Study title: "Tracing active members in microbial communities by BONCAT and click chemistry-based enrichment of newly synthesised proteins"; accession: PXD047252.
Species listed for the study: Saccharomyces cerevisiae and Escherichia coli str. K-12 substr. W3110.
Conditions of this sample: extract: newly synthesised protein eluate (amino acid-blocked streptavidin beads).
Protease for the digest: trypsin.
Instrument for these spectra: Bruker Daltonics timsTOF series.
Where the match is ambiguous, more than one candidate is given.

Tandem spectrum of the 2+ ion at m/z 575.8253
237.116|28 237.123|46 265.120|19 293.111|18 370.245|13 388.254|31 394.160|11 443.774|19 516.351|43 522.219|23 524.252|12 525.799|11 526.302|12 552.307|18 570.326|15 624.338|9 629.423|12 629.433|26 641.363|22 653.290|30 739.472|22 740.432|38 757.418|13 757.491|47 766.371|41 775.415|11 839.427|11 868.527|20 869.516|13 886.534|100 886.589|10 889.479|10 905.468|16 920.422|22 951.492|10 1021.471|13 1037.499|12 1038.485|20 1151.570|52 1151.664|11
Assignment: TYEQIKAAVK
Reliability: secure, 99%
Other possibilities: n/a
Error: -2.9 ppm; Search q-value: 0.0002; From protein: Glyceraldehyde-3-phosphate dehydrogenase A (gapA, P0A9B4); Position in protein: 252-261; Organism: Escherichia coli; Neutral mass: 1149.636 Da; Termini: one end was not made by the enzyme; Residues whose order the peaks leave open: T1-Y2, V9-K10
Fragment ions: 388.254 y4, 516.351 y5, 629.433 y6, 757.491 y7, 886.534 y8, 443.774 y8++, 265.120 b2, 394.160 b3, 522.219 b4, 905.468 b8, 370.245 y4-H2O, 868.527 y8-H2O, 869.516 y8-NH3, 237.123 a2, 293.111 int. YE